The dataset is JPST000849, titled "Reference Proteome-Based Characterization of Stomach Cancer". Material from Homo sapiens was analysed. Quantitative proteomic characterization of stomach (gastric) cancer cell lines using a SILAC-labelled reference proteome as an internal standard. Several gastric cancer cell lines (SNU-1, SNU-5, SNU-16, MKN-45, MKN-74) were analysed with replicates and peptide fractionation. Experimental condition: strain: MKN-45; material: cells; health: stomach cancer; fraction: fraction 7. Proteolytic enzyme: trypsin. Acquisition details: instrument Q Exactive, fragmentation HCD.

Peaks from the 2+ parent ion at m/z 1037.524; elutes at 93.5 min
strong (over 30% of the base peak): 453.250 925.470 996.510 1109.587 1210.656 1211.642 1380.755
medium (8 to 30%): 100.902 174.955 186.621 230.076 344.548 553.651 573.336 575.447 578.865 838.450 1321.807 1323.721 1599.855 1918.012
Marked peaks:
y4	453.250
y8	838.450
y9	925.470
y10	996.510
y11	1109.587
y12	1210.656
y13	1323.721
y14	1380.755
internal-ND	230.076
Candidate peptides: {"LGNDFM[+15.9949]GITLASSQAVSNAR[+6.0201]": "90%"}
Mods: oxidation on M6 and a heavy SILAC label on R20; Theoretical neutral mass: 2073.0256 Da; Share of listed intensity explained: 71%; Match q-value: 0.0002; Protein: Glyoxalase domain-containing protein 4 (GLOD4, Q9HC38)